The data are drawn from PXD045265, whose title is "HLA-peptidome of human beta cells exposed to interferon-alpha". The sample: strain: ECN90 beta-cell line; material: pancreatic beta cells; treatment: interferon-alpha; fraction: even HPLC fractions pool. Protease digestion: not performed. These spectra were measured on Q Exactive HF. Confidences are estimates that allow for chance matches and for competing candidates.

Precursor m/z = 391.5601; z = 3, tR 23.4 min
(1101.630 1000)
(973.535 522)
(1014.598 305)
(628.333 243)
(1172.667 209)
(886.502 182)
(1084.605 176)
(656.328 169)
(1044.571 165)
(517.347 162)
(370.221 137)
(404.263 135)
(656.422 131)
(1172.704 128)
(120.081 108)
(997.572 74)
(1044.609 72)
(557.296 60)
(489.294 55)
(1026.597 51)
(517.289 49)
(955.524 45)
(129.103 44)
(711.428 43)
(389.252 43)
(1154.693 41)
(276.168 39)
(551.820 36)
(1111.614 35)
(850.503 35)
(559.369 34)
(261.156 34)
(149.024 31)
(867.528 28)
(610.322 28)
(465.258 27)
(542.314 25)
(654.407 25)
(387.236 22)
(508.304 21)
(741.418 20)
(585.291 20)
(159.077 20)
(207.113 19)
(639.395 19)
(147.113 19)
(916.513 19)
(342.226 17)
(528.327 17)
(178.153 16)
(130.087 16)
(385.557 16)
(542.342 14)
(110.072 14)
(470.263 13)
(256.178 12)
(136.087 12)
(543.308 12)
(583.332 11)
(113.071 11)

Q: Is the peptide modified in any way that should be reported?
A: Nope.

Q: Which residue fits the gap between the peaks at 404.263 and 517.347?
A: Taking the difference yields 113.084, in agreement with leucine or isoleucine (L/I), residue mass 113.084.

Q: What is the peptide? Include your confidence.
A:
1. ASFRGHITRK: near certain, 99%

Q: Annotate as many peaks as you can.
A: 147.113: y1, 404.263: y3, 517.347: y4, 654.407: y5, 711.428: y6, 867.528: y7, 1014.598: y8, 1101.630: y9, 159.077: b2, 656.328: b6, 129.103: y1-H2O, 130.087: y1-NH3, 387.236: y3-NH3, 850.503: y7-NH3, 997.572: y8-NH3, 1084.605: y9-NH3, 542.314: y9-H2O^2, 628.333: a6, 385.557: precursor-H2O^3, 1172.667: precursor, 508.304: int(HITR), 110.072: immonium H, 120.081: immonium F
Likely also present: RVNFPQRKK [z=3] - 256.178: b2, 370.221: b3, 517.289: b4, 559.369: y4, 656.422: y5, 1026.597: b8